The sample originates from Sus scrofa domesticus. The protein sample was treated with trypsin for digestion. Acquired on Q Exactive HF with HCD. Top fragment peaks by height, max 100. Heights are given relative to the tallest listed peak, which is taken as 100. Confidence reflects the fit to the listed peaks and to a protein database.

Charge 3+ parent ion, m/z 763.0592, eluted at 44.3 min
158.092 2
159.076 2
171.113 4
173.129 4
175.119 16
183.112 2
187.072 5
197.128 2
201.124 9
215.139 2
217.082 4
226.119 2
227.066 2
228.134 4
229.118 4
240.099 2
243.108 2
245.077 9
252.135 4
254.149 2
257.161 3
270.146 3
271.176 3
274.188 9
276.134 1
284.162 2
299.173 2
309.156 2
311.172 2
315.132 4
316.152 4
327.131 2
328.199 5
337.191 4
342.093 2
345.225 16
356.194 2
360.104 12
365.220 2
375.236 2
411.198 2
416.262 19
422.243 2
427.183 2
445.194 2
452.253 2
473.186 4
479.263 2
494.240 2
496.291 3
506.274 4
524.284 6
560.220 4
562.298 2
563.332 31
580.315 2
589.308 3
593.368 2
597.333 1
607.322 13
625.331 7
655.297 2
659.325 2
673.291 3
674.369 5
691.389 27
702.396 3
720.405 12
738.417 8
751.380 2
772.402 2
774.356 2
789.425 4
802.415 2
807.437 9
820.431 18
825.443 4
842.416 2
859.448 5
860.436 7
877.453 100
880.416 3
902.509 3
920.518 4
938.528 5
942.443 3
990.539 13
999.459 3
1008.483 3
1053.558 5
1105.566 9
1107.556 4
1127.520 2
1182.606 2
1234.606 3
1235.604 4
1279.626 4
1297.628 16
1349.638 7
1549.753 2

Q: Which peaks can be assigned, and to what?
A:
175.12	y_1 +R
274.19	y_2 +V
345.23	y_3 +A
416.26	y_4 +A
563.33	y_5 +F
691.39	y_6 +Q
820.43	y_7 +E
877.45	y_8 +G
990.54	y_9 +I
1105.57	y_10 +D
1234.61	y_11 +E
1349.64	y_12 +D
1549.75	y_14 +SI
171.11	b_2 +LG
228.13	b_3 +G
299.17	b_4 +A
356.19	b_5 +G
524.28	b_7 +PA
625.33	b_8 +T
738.42	b_9 +L
825.44	b_10 +S
938.53	b_11 +I
1053.56	b_12 +D
1182.61	b_13 +E
1297.63	b_14 +D
158.09	y_1-NH3
257.16	y_2-NH3
328.20	y_3-NH3
674.37	y_6-NH3
802.42	y_7-H2O
859.45	y_8-H2O
506.27	b_7-H2O
607.32	b_8-H2O
720.41	b_9-H2O
807.44	b_10-H2O
920.52	b_11-H2O
1279.63	b_14-H2O
271.18	a_4
496.29	a_7
597.33	a_8
159.08	internal GE-CO
173.13	internal LS-CO
183.11	internal LS-H2O
187.07	internal GE
197.13	internal TL-H2O
201.12	internal LS
215.14	internal TL
217.08	internal DE-CO
226.12	internal AGP
227.07	internal DE-H2O
229.12	internal ID
243.11	internal GGAG
245.08	internal DE
252.14	internal PAT-H2O
270.15	internal PAT
276.13	internal QF
315.13	internal GEQ
316.15	internal SID
342.09	internal DED-H2O
360.10	internal DED
445.19	internal SIDE
473.19	internal IDED
1235.60	y_11 isotope

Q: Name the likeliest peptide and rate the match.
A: LGGAGPATLSIDEDIGEQFAAVR (confidence 0.99)

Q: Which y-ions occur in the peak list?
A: y1, y2, y3, y4, y5, y6, y7, y8, y9, y10, y11, y12 and y14.

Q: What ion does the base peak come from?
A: mz=877.453; ion=y_8; description=the last 8 residues (GEQFAAVR), charge 1+